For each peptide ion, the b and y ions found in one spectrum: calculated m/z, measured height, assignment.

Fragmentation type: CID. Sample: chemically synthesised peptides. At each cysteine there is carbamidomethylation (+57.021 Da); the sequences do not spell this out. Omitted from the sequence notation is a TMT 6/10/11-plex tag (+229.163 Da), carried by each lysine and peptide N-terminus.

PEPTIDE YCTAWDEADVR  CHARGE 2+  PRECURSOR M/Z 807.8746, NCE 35
```
274.1874  44 (y2+)
393.2336  4 (b1+)
460.2514  5 (y4+)
553.2642  4 (b2+)
589.2940  30 (y5+)
654.3119  4 (b3+)
704.3210  3 (y6+)
725.3490  8 (b4+)
890.4003  3 (y7+)
911.4283  7 (b5+)
961.4374  3 (y8+)
1026.4552  43 (b6+)
1062.4851  3 (y9+)
1155.4978  10 (b7+)
1222.5157  7 (y10+)
1226.5349  3 (b8+)
1341.5619  100 (b9+)
1440.6302  4 (b10+)
```

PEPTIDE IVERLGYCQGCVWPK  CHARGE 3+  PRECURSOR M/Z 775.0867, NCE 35
```
343.2543  10 (b1+)
376.2757  11 (y1+)
473.3285  16 (y2+)
530.8213  2 (b7++)
571.3653  2 (b3+)
610.8366  2 (b8++)
632.3124  2 (y8++)
659.4078  6 (y3+)
674.8658  3 (b9++)
703.3766  4 (b10++)
713.8441  1 (y9++)
727.4664  2 (b4+)
742.3548  100 (y10++)
758.4763  4 (y4+)
783.3919  7 (b11++)
832.9261  6 (b12++)
876.9474  4 (y12++)
918.5069  4 (y5+)
925.9658  9 (b13++)
941.4687  3 (y13++)
974.4922  3 (b14++)
975.5283  4 (y6+)
991.0029  4 (y14++)
1060.6353  2 (b7+)
1220.6659  1 (b8+)
1850.9243  1 (b13+)
```

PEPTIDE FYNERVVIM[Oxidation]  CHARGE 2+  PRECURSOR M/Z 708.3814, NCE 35
```
279.1373  7 (y2+)
377.2386  11 (b1+)
378.2057  2 (y3+)
470.2479  17 (b5++)
477.2741  1 (y4+)
519.7822  10 (b6++)
540.3019  6 (b2+)
569.3163  70 (b7++)
625.8584  100 (b8++)
633.3752  15 (y5+)
654.3448  20 (b3+)
762.4178  3 (y6+)
783.3875  22 (b4+)
876.4608  5 (y7+)
939.4886  2 (b5+)
1038.5570  2 (b6+)
1039.5240  14 (y8+)
1137.6254  9 (b7+)
1250.7095  6 (b8+)
```